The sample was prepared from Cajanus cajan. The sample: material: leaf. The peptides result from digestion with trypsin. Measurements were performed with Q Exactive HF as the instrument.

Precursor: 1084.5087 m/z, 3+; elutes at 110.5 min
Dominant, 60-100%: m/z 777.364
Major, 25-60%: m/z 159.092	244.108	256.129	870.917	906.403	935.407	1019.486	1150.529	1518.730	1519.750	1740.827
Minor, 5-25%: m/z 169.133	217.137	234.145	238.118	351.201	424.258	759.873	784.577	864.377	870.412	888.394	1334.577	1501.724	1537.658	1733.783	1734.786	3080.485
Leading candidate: LMDYGFHAPTMSWPVPGTLMIEPTESESK (prob. 90%)
Modifications: none | Molecular formula: C146H219N33O45S3 | Theoretical neutral mass: 3250.5025 Da | Intensity explained: 66% | Bond coverage: 9 of 28 | Protein match: Glycine cleavage system P protein (KK1_004834, A0A151TYW0) | Species: Cajanus cajan | Observed mass: 3250.504 Da
Peak annotations:
* 159.092 = imm(W)
* 217.137 = a2+
* 234.145 = y2+
* 238.118 = int PGT-H2O
* 256.129 = int PGT
* 351.201 = int PVPG
* 759.873 = y14++
* 777.364 = y7+
* 864.377 = b7+
* 888.394 = y8-H2O+
* 906.403 = y8+
* 935.407 = b8+
* 1019.486 = y9+
* 1150.529 = y10+
* 1501.724 = y14-NH3+
* 1518.730 = y14+
* 1537.658 = b13+
* 1733.783 = b15+
* 1734.786 = b15+ M+1